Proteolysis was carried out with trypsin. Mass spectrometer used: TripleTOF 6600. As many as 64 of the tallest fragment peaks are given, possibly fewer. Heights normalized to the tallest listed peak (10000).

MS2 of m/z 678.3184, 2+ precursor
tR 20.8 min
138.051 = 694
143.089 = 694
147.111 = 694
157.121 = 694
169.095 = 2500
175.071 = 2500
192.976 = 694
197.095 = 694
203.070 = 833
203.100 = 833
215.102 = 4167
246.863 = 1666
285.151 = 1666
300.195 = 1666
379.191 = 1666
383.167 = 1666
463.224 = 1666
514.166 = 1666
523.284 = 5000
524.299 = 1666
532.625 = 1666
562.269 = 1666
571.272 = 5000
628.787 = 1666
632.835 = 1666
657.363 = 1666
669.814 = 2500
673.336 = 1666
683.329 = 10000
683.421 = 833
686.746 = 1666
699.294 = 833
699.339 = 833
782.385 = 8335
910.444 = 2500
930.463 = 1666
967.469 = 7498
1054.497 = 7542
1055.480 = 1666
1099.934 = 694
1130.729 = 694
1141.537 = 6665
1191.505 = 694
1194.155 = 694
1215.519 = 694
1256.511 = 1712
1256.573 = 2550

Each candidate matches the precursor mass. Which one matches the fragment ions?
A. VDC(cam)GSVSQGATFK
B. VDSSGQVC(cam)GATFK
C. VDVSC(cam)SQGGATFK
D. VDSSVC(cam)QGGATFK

B, namely VDSSGQVC(cam)GATFK.

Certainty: 99%
Fragment ions: 147.111 y1; 175.071 int SS; 197.095 b2-H2O; 215.102 b2; 523.284 y5; 562.269 y11-H2O²⁺; 571.272 y11²⁺; 628.787 y12²⁺; 669.814 precursor-NH3²⁺; 683.329 y6; 782.385 y7; 910.444 y8; 967.469 y9; 1054.497 y10; 1141.537 y11; 1191.505 b12-H2O; 1256.573 y12